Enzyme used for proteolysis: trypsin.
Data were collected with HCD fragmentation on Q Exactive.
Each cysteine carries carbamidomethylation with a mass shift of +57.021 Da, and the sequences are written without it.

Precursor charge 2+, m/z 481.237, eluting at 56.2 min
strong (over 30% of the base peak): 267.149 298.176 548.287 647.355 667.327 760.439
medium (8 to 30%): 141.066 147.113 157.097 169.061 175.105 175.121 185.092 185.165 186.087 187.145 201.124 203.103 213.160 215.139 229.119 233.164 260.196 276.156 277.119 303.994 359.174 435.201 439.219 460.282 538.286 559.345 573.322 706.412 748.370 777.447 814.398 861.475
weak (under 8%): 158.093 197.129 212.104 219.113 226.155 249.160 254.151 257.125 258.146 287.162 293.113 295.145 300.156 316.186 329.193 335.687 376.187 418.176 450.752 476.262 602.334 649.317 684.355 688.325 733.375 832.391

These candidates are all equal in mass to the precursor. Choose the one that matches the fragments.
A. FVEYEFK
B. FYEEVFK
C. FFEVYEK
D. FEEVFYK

Option C.

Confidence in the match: 99%
Annotation: [(147.113, "y1"), (258.146, "y2-H2O"), (267.149, "a2"), (276.156, "y2"), (295.145, "b2"), (439.219, "y3"), (538.286, "y4"), (649.317, "y5-H2O"), (667.327, "y5"), (814.398, "y6")]
Another precursor seems to contribute: ANAFVAELK [z=2] - b2 186.087, b3 257.125, y2 260.196, y5 559.345, y6 706.412, y7 777.447